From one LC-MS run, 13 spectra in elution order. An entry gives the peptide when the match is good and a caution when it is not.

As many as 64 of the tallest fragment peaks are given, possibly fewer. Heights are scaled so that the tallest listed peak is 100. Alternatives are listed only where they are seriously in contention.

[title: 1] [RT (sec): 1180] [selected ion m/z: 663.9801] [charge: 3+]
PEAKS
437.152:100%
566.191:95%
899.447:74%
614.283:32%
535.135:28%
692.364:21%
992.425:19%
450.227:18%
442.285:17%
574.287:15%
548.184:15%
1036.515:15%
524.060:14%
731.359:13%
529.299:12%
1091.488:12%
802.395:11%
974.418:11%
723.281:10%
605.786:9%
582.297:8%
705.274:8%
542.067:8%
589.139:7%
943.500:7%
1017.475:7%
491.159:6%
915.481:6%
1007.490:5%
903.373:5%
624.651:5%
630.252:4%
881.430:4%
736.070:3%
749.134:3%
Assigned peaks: y5+ (529.30); y7+ (731.36); y8+ (802.40); y9+ (899.45); y9++ (450.23); b6+ (723.28); b9+ (992.43); b10+ (1091.49); y9-H2O+ (881.43); b6-H2O+ (705.27); b8-H2O+ (903.37); b9-H2O+ (974.42)
Possible sequences:
* RSSQPS[+79.9663]PTAVPASDSPPTK [40%]
* RSS[+79.9663]QPSPTAVPASDSPPTK [25%]
* RS[+79.9663]SQPSPTAVPASDSPPTK [25%]
The fragments leave the site open.
Neutral mass: 1988.918 Da

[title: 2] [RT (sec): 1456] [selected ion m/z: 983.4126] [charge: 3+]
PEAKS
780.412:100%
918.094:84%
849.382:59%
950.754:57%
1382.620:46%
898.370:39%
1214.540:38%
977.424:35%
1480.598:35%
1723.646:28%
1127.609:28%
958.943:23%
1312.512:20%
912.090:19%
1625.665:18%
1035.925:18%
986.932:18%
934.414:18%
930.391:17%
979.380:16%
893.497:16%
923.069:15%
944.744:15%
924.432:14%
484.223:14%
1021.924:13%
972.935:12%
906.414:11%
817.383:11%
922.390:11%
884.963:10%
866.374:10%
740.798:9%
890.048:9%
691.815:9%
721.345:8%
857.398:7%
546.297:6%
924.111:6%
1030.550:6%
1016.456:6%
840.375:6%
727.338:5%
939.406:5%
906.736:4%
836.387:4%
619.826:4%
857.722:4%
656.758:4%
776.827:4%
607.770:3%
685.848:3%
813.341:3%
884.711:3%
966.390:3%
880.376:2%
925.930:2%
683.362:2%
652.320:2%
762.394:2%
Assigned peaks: y5+ (546.30); y6+ (683.36); y7+ (780.41); y8+ (893.50); y9+ (1030.55); y10+ (1127.61); y12++ (685.85); y17++ (958.94); y18++ (1016.46); y23+++ (890.05); y7-H2O+ (762.39); y11-H2O++ (619.83); y16-H2O++ (906.41); b15-H3PO4+ (1723.65); b17-H3PO4++ (979.38); b18-H3PO4++ (1035.93); precursor-H3PO4+++ (950.75)
Possible sequences:
* LS[+79.9663]PERSS[+79.9663]DSESNENEPHLPHGVSQR [50%]
* LS[+79.9663]PERS[+79.9663]SDSESNENEPHLPHGVSQR [30%]
* none of these [20%]
The fragments leave the site open.
Neutral mass: 2947.216 Da

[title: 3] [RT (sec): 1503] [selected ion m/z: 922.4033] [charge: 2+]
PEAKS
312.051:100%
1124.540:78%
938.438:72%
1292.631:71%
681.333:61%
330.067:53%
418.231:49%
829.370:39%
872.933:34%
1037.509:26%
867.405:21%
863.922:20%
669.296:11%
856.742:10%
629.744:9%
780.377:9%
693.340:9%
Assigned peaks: y4+ (418.23); y7+ (693.34); y8+ (780.38); y9+ (867.41); y10+ (938.44); y11+ (1037.51); y12+ (1124.54); y14+ (1292.63); y17++ (829.37); y15-H3PO4++ (681.33)
Possible sequences:
* DAPTS[+79.9663]PASVASSSSTPSSK [98%]
Elemental formula: C71H119N20O35P; Monoisotopic mass: 1842.7884 Da; Matched intensity: 65%; Neutral mass: 1842.792 Da

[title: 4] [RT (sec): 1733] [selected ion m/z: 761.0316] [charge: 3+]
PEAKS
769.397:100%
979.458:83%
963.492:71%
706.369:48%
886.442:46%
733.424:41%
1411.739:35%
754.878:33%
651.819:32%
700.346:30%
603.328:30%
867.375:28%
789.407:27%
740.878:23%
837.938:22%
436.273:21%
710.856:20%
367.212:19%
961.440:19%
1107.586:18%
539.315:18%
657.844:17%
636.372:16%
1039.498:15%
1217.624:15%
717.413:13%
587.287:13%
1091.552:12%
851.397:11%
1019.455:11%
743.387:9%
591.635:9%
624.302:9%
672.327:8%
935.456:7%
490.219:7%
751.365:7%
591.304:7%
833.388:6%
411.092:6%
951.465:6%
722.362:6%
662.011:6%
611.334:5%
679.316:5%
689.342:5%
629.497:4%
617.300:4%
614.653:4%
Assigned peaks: y5+ (603.33); y7+ (867.38); y11++ (651.82); b6+ (722.36); b7+ (851.40); b8+ (979.46); b10++ (587.29); y7-H3PO4+ (769.40); y10-H3PO4+ (1107.59); b7-H2O+ (833.39); b8-H2O+ (961.44); a8+ (951.47)
Possible sequences:
* LQQQHSEQPPLQPS[+79.9663]PVMTR [90%]
Elemental formula: C94H154N29O33PS; Monoisotopic mass: 2280.0722 Da; Matched intensity: 35%; Neutral mass: 2280.073 Da

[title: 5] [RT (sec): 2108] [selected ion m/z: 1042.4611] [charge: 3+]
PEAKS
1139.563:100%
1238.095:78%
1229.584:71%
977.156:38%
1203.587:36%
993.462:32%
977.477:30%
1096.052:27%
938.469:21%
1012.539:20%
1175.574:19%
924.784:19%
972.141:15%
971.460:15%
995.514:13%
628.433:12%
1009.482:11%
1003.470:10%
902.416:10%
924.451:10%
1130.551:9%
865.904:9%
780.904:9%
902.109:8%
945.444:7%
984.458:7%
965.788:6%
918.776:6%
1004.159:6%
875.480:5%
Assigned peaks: y7+ (875.48); y8+ (1012.54); y12++ (780.90); y15++ (938.47); y18++ (1096.05); y19++ (1139.56); y21++ (1203.59); y8-NH3+ (995.51); y19-H2O++ (1130.55); y22-H3PO4++ (1238.10)
Possible sequences:
* TGS[+79.9663]NIS[+79.9663]GASSDISLDEQYKHQLEETKK [50%]
* T[+79.9663]GSNIS[+79.9663]GASSDISLDEQYKHQLEETKK [25%]
* T[+79.9663]GS[+79.9663]NISGASSDISLDEQYKHQLEETKK [5%]
* none of these [20%]
The fragments leave the site open.
Neutral mass: 3124.361 Da

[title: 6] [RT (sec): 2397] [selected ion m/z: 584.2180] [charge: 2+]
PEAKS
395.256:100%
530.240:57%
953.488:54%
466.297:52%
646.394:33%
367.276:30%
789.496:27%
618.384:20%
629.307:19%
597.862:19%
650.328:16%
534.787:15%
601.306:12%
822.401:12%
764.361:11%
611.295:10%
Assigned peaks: y6+ (601.31)
Possible sequences:
* YC[+57.0215]Y[+79.9663]GPQGSR [45%]
* Y[+79.9663]C[+57.0215]YGPQGSR [15%]
* none of these [40%]
The fragments leave the site open.
Neutral mass: 1166.421 Da

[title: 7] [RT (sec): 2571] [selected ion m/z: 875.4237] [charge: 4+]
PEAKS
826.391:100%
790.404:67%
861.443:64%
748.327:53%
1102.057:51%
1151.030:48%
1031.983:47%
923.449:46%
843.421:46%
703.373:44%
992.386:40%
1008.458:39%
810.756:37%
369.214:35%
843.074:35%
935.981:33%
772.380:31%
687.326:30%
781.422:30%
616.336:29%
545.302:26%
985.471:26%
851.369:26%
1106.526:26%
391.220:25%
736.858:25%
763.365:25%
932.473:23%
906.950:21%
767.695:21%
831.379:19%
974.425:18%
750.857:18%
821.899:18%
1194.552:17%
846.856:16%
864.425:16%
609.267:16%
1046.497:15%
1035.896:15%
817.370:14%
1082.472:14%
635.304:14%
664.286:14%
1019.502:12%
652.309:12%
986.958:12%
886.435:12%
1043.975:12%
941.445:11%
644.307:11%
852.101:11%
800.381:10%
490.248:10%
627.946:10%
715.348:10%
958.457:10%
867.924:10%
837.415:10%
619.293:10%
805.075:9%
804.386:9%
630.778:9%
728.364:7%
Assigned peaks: y5+ (545.30); y6+ (616.34); y7+ (703.37); y8+ (790.40); y9+ (861.44); y10+ (932.47); y11+ (1019.50); y12+ (1106.53); b11+ (1194.55); y8-H2O+ (772.38); y9-H2O+ (843.42); y14-H2O++ (644.31); b21-H2O++ (1031.98); int PVTA (369.21)
Possible sequences:
* INKTS[+79.9663]PVTASDPAGPSYAAATLQASSAASSASPVSR [60%]
* INKT[+79.9663]SPVTASDPAGPSYAAATLQASSAASSASPVSR [10%]
* INKTSPVT[+79.9663]ASDPAGPSYAAATLQASSAASSASPVSR [5%]
* INKTSPVTAS[+79.9663]DPAGPSYAAATLQASSAASSASPVSR [5%]
* none of these [20%]
The fragments leave the site open.
Neutral mass: 3497.666 Da

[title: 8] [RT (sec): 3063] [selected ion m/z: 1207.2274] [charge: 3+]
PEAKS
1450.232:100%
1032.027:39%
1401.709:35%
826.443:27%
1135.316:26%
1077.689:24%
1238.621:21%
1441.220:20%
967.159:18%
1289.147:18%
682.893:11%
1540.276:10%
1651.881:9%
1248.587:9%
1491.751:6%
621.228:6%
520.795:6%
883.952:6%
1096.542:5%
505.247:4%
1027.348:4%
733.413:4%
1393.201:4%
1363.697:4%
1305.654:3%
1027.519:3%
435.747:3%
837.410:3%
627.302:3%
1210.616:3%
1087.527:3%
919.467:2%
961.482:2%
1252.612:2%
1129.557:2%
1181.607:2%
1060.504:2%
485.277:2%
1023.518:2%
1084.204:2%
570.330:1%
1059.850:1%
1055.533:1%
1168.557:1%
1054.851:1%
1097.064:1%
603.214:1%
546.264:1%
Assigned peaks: -
Possible sequences: not identified
Neutral mass: 3618.660 Da

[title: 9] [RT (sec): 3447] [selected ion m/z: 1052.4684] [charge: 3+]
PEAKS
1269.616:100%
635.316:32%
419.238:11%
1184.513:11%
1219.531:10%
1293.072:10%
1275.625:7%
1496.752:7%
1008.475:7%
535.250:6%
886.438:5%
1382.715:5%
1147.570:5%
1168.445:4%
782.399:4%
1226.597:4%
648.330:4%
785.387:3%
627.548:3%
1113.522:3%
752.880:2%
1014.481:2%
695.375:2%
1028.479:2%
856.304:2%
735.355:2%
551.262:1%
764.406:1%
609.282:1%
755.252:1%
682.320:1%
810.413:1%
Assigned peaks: y5+ (535.25); y6+ (648.33); y7+ (785.39); y8+ (886.44); y9+ (1014.48); y10++ (551.26); y12+ (1269.62); y12++ (635.32); y13+ (1382.72); y14+ (1496.75); y21-H3PO4++ (1184.51)
Possible sequences:
* ASALLFSS[+79.9663]DEEDQWNIPASQTHLASDSR [50%]
* ASALLFS[+79.9663]SDEEDQWNIPASQTHLASDSR [25%]
* AS[+79.9663]ALLFSSDEEDQWNIPASQTHLASDSR [15%]
The fragments leave the site open.
Neutral mass: 3154.383 Da

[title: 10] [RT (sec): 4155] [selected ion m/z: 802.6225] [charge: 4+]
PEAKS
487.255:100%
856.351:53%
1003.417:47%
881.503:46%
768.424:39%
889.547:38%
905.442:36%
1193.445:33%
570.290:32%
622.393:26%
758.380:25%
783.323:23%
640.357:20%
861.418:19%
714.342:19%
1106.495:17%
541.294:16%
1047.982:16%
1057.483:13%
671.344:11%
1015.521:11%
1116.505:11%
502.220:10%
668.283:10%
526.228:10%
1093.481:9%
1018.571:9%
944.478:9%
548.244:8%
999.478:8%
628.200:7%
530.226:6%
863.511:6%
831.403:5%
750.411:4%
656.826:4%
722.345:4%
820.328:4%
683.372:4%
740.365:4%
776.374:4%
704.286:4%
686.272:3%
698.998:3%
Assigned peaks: y5+ (487.26); y6+ (668.28); y8+ (856.35); y9+ (1003.42); y9++ (502.22); y10+ (1116.51); b6+ (541.29); b7+ (640.36); b8+ (768.42); b9+ (881.50); y6-H3PO4+ (570.29); y7-H3PO4+ (671.34); y8-H3PO4+ (758.38); y9-H3PO4+ (905.44); b8-H2O+ (750.41); b9-H2O+ (863.51)
Possible sequences:
* VVLGDGVQLPPGDYSTT[+79.9663]PGGTLFSTT[+79.9663]PGGTR [50%]
* VVLGDGVQLPPGDYS[+79.9663]TTPGGTLFSTT[+79.9663]PGGTR [15%]
* VVLGDGVQLPPGDYST[+79.9663]TPGGTLFSTT[+79.9663]PGGTR [15%]
* none of these [20%]
The fragments leave the site open.
Neutral mass: 3206.461 Da

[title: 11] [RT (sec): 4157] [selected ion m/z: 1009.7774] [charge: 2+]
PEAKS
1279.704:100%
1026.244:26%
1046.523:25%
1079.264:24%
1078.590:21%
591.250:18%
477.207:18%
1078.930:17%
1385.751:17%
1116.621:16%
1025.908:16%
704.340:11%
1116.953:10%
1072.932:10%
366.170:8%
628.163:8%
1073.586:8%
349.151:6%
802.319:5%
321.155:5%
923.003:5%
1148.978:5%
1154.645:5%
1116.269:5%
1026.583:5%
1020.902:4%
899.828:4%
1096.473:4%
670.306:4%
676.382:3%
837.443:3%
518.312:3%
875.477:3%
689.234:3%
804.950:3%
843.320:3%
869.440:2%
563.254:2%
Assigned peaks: -
Possible sequences: no peptide assigned
Neutral mass: 2017.540 Da

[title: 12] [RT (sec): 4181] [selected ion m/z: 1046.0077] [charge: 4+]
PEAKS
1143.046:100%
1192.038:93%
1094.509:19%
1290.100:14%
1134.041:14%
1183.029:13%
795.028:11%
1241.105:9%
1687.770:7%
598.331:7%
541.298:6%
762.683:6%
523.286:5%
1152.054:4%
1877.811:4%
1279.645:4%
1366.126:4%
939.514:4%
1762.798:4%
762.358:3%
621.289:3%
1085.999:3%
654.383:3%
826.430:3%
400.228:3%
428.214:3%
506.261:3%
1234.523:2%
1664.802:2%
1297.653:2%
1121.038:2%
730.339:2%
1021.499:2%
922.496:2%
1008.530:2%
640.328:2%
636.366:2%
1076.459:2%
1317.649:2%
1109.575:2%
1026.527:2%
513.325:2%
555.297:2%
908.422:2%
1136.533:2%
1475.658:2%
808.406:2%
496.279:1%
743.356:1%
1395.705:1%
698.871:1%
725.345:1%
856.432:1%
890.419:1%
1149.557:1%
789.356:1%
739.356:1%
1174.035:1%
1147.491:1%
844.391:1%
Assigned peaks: y3+ (400.23); y5+ (598.33); y9+ (1076.46); y10+ (1147.49); y11+ (1234.52); y13+ (1475.66); y15+ (1762.80); y16+ (1877.81); y20+++ (762.68); y21++ (1192.04); y21+++ (795.03); y23++ (1290.10); b4+ (428.21); b5+ (541.30); b6+ (654.38); b8+ (826.43); b9+ (939.51); y11-H3PO4+ (1136.53); y15-H3PO4+ (1664.80); y16-H3PO4++ (890.42); y21-H3PO4++ (1143.05); y21-H2O++ (1183.03); y23-H3PO4++ (1241.11); b5-H2O+ (523.29); b6-H2O+ (636.37); b9-NH3+ (922.50); b10-H2O+ (1008.53); b11-H2O+ (1109.58); b13-H2O+ (1297.65); int PPPVD (506.26); int PPPVDD (621.29)
Possible sequences:
* EALNIIGDISTSTVSTPVPPPVDDTWLQSASSHS[+79.9663]PTPQR [60%]
* EALNIIGDISTSTVSTPVPPPVDDTWLQSASS[+79.9663]HSPTPQR [15%]
* EALNIIGDISTSTVSTPVPPPVDDTWLQSAS[+79.9663]SHSPTPQR [15%]
The fragments leave the site open.
Neutral mass: 4180.002 Da

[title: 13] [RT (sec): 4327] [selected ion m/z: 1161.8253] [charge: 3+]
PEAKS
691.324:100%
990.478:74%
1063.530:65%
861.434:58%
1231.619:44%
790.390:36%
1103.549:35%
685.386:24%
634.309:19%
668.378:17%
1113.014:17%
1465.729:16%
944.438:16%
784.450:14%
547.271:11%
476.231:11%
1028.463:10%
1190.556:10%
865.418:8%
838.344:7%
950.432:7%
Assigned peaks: y4+ (476.23); y5+ (547.27); y6+ (634.31); y7+ (691.32); y8+ (790.39); y9+ (861.43); y10+ (990.48); y11+ (1103.55); y13+ (1231.62); b7+ (685.39); b8+ (784.45)
Possible sequences:
* NVLSSLAVYAEDS[+79.9663]EPES[+79.9663]DGEAGIEAVGSAAEEK [60%]
* NVLSSLAVY[+79.9663]AEDS[+79.9663]EPESDGEAGIEAVGSAAEEK [20%]
* NVLSSLAVY[+79.9663]AEDSEPES[+79.9663]DGEAGIEAVGSAAEEK [10%]
The fragments leave the site open.
Neutral mass: 3482.454 Da

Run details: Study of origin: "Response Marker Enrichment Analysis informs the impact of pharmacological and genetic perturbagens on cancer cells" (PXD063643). The sample under study is from Homo sapiens. Sample conditions: strain: P31/FUJ; material: acute myeloid leukaemia cell line cells; health: acute myeloid leukaemia; extract: phosphopeptide enrichment (TiO2). Proteolysis was carried out with trypsin. MS/MS acquired on Q Exactive.